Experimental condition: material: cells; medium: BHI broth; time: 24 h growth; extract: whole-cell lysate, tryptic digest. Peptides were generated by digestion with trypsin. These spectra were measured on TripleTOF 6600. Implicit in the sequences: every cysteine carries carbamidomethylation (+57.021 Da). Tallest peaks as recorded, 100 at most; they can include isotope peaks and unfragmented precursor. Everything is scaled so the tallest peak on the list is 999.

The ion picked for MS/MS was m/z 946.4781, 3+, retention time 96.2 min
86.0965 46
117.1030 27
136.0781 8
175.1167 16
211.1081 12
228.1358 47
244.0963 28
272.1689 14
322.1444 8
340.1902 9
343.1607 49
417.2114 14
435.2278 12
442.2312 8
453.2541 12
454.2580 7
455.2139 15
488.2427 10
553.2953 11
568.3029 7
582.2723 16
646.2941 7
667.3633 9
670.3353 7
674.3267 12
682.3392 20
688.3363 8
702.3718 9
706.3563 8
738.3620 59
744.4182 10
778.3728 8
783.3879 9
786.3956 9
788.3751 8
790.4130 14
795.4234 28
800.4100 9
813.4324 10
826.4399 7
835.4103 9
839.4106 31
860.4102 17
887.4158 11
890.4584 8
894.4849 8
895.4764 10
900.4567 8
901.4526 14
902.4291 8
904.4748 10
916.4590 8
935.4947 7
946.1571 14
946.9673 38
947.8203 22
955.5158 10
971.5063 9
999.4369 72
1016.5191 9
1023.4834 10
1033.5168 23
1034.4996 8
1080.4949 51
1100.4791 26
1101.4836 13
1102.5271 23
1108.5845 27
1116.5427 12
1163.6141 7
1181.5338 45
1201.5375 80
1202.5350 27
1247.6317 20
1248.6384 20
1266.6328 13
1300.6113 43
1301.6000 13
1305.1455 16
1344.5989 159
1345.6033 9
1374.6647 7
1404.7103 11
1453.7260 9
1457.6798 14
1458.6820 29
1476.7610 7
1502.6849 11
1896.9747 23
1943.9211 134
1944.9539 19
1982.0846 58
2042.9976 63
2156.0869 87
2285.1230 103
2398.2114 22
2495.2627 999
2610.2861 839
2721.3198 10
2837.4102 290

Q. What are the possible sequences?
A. VQDPLEIVGLRDTTVTTCTGVEMFR
Confidence in the match: secure, 99%

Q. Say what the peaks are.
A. y1 +R at 175.1167, y4 +EMF at 582.2723, y6 +GV at 738.3620, y7 +T at 839.4106, y8 +C at 999.4369, y9 +T at 1100.4791, y10 +T at 1201.5375, y11 +V at 1300.6113, y13 +TT at 1502.6849, y15++ +RD at 887.4158, y17 +GL at 1943.9211, y18 +V at 2042.9976, y19 +I at 2156.0869, y20 +E at 2285.1230, y21 +L at 2398.2114, y22 +P at 2495.2627, y23 +D at 2610.2861, b2 +VQ at 228.1358, b3 +D at 343.1607, b5 +PL at 553.2953, b6 +E at 682.3392, b7 +I at 795.4234, b8 +V at 894.4849, y24-NH3 at 2721.3198, b2-NH3 at 211.1081, parent at 2837.4102, internal-DPLE at 455.2139, immonium L/I at 86.0965, y9 M+1 at 1101.4836, y10 M+1 at 1202.5350
Looks chimeric with: YASLIYTGYWWSPER [z=2] - y4 at 488.2427, y5 at 674.3267, y8 at 1080.4949, y9 at 1181.5338, y10 at 1344.5989, y11 at 1457.6798